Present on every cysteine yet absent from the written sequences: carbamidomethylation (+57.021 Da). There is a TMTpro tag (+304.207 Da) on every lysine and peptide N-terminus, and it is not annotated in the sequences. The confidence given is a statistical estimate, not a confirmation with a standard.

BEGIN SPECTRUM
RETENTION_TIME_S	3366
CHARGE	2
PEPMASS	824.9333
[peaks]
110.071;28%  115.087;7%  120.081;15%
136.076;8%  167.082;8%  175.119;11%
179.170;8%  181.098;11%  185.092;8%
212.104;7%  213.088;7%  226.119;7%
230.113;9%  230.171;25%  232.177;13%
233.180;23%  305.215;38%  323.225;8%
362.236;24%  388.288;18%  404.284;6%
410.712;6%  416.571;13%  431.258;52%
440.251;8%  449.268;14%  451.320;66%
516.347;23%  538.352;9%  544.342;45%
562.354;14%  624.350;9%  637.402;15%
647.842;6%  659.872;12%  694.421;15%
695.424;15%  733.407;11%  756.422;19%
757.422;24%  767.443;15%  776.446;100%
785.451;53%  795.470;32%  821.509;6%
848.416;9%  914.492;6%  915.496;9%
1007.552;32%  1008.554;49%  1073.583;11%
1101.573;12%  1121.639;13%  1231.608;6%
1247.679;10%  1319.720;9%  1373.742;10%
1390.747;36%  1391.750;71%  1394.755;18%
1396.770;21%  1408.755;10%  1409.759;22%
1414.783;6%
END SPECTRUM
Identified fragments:
451.320,y1
431.258,b2-H3PO4
544.342,b3-H3PO4
305.215,tag ion
795.470,y4
1007.552,y6
362.236,b1
756.422,b5-H3PO4
637.402,y2
694.421,y3
914.492,b7-H3PO4
Assignment: GS[Phospho]LPDTGWK - confident, 99%
Modified residues: phosphorylation on S2
Elemental formula: C59[13C]14H116N13[15N]4O23P
Precursor error: +0.1 ppm
Matched intensity: 28%
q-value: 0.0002
Neutral mass: 1647.852 Da

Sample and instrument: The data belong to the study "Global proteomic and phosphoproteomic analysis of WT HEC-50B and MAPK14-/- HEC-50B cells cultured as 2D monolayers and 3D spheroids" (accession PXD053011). The sample was prepared from Homo sapiens. Sample conditions: strain: HEC-50B; material: cells; time: 12 days culture; extract: phosphopeptides (Fe-NTA enrichment); mixed conditions: wild type and MAPK14 knockout, 2D monolayer and 3D spheroid; fraction: 3. The protease here was trypsin. The peptide ions were fragmented by HCD; the mass spectrometer was Orbitrap Exploris 480.